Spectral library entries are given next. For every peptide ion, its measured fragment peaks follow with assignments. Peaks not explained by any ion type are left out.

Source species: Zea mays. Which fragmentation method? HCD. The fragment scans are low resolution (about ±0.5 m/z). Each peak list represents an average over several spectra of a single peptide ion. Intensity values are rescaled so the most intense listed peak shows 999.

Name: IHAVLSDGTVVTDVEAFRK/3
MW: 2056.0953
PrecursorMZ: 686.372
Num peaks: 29
234.23 234 b2-NH3+
251.21 585 b2+
322.24 352 b3+
421.32 230 b4+
521.41 248 y4+
534.43 161 b5+
621.44 134 b6+
650.49 351 y5+
736.44 143 b7+
749.56 381 y6+
762.66 117 y14++
793.51 142 b8+
804.72 174 b16++
819.23 162 y15++
864.54 446 y7+
865.49 142 y7+ M+1
868.84 170 y16++
876.55 388 b9-H2O+
877.58 128 b9-H2O+ M+1
894.60 379 b9+
895.61 135 b9+ M+1
904.28 232 y17++
965.60 999 y8+
966.61 304 y8+ M+1
975.58 182 b10-H2O+
993.58 174 b10+
1064.66 635 y9+
1065.68 226 y9+ M+1
1163.66 147 y10+
Conf.: 99%

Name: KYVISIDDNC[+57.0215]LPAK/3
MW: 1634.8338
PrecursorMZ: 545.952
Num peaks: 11
147.16 462 y1+
218.18 160 y2+
315.26 999 y3+
409.27 304 y7++
428.34 207 y4+
504.38 243 b4+
573.40 260 b5-H2O+
588.40 170 y5+
591.42 372 b5+
702.50 170 y6+
932.52 317 y8+
Conf.: 99%

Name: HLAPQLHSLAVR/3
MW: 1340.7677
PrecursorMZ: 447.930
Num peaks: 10
157.04 361 y1-H2O+
175.09 999 y1+
223.07 536 a2+
251.05 687 b2+
322.16 372 b3+
458.22 519 y4+
510.88 470 y9++
545.27 821 y5+
682.35 502 y6+
683.43 253 y6+ M+1
Conf.: 99%

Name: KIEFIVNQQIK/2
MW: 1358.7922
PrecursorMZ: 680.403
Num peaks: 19
129.13 999 y1-H2O+
243.06 195 y2-NH3+
353.17 96 b3-H2O+
371.13 277 b3+
372.15 91 b3+ M+1
500.23 86 b4-H2O+
603.30 122 a5+
630.32 262 y5+
713.33 77 b6-NH3+
729.35 326 y6+
842.43 262 y7+
843.45 110 y7+ M+1
989.51 294 y8+
990.50 164 y8+ M+1
1100.57 108 b9+
1118.50 483 y9+
1119.51 279 y9+ M+1
1231.64 189 y10+
1232.66 108 y10+ M+1
Conf.: 99%

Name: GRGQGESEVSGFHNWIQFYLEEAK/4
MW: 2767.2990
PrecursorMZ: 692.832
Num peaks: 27
136.10 315 imm(Y)
159.19 140 imm(W)
218.26 213 y2+
329.28 156 y3-H2O+
347.32 141 y3+
456.34 130 b5+
476.34 232 y4+
585.43 358 b6+
589.45 403 y5+
654.44 147 b7-H2O+
664.76 160 b13++
672.37 257 b7+
722.11 840 b14++
752.54 399 y6+
753.51 201 y6+ M+1
773.43 179 a8+
801.51 999 b8+
802.45 381 b8+ M+1
815.17 838 b15++
871.74 303 b16++
899.60 493 y7+
926.74 165 b17-H2O++ or y15-NH3++
935.35 488 y15++
984.82 138 y16++
1010.56 224 y8-NH3+
1027.59 289 y8+
1028.61 190 y8+ M+1
Conf.: 99%